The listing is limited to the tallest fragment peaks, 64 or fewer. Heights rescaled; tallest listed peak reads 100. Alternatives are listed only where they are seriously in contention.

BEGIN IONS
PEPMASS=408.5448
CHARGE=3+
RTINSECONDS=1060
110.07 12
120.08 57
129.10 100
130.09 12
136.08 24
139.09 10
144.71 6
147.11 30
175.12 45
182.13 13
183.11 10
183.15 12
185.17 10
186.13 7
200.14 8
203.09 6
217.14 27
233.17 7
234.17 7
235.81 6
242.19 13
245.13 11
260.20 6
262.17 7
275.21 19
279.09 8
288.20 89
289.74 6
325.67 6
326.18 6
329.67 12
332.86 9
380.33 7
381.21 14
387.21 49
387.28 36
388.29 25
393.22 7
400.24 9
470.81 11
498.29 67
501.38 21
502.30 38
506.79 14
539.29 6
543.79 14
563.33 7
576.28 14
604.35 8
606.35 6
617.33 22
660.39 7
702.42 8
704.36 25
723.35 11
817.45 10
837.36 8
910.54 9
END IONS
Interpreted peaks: {"y1": 175.12, "y2": 288.20, "y3": 387.28, "y4": 502.30, "y5": 617.33, "y6": 704.36, "y7": 817.45, "b2": 279.09, "b7": 837.36, "p-64^3": 387.21}
Top hit: M[+15.9949]MKISDDVLR
Match confidence: toss-up, 60%
Close rivals: MM[+15.9949]KISDDVLR, toss-up, 40%
Organism: Acididesulfobacillus acetoxydans; Precursor neutral mass: 1222.613 Da

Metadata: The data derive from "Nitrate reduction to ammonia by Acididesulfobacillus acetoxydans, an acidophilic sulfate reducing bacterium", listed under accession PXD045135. The biological source of the sample is Acididesulfobacillus acetoxydans. Sample conditions: strain: DSM 29876; material: cells; medium: anoxic basal medium with glycerol and yeast extract; time: mid-exponential phase; treatment: sulfate as electron acceptor (20 mM sulfate). Enzymatic digestion was performed using trypsin. Precursors were fragmented using HCD; instrument: Orbitrap Exploris 480.